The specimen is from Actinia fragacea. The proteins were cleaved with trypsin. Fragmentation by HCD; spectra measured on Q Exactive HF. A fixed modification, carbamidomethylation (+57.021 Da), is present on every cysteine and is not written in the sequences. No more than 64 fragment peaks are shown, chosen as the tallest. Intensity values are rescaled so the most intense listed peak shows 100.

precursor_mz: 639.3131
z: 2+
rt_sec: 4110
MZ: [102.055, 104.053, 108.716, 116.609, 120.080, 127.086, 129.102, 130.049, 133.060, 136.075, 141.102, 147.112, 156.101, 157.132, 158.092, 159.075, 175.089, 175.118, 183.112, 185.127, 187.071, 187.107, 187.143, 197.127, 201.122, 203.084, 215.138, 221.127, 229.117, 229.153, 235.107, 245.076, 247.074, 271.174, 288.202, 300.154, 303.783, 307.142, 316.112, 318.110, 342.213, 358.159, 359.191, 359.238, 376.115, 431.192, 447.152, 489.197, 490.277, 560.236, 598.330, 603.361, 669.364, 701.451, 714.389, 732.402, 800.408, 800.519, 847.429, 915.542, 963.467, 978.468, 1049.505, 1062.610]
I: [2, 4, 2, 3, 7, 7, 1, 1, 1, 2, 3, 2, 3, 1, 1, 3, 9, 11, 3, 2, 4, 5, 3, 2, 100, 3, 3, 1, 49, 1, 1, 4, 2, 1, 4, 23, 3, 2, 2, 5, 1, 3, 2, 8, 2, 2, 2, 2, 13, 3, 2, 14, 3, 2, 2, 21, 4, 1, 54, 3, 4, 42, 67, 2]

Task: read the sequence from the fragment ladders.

Given a precursor m/z of 639.3131 and a charge of 2+, the neutral mass equals 1276.612 Da.

The y series is read from the C-terminus and starts from water plus a proton (19.018):
y1 175.118: +156.100 = R
y2 288.202: +113.084 = L/I
y3 359.238: +71.036 = A
y4 490.277: +131.039 = M
y5 603.361: +113.084 = L/I
y6 732.402: +129.041 = E
y7 847.429: +115.027 = D
y8 978.468: +131.039 = M
y9 1049.505: +71.037 = A
The whole peptide (MH+) lies 228.11 above the last y ion, matching tentatively D + L/I, or E + V, order unknown

From a start of one proton (1.007), the b ions read from the N-terminal end:
b2 229.117: +228.110 = tentatively D + L/I, or E + V, or M + P, order unknown
b3 300.154: +71.037 = A
b4 431.192: +131.038 = M

Combined: [228.110]AMDELMALR. These steps give only the mass of each gap. L is written for L/I.

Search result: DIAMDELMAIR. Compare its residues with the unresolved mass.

DI accounts for the 228.110 gap (calc. 228.111).
Calculated mass 1276.616 Da; observed 1276.612 Da.

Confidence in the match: 99%
Labelled peaks: 201.12 a2; 1049.51 y9; 847.43 y7; 229.12 b2; 978.47 y8; 300.15 b3; 732.40 y6; 603.36 y5; 490.28 y4; 175.12 y1; 175.09 int AM-CO; 359.24 y3; 318.11 int AMD; 288.20 y2; 245.08 int DE; 104.05 immonium M; 203.08 int AM; 358.16 int DEL; 102.06 immonium E; 247.07 int MD; 376.12 int MDE; 489.20 int MDEL; 447.15 int AMDE; 714.39 y6-H2O; 185.13 int IA; 431.19 b4; 157.13 int IA-CO; 342.21 y3-NH3; 158.09 y1-NH3; 271.17 y2-NH3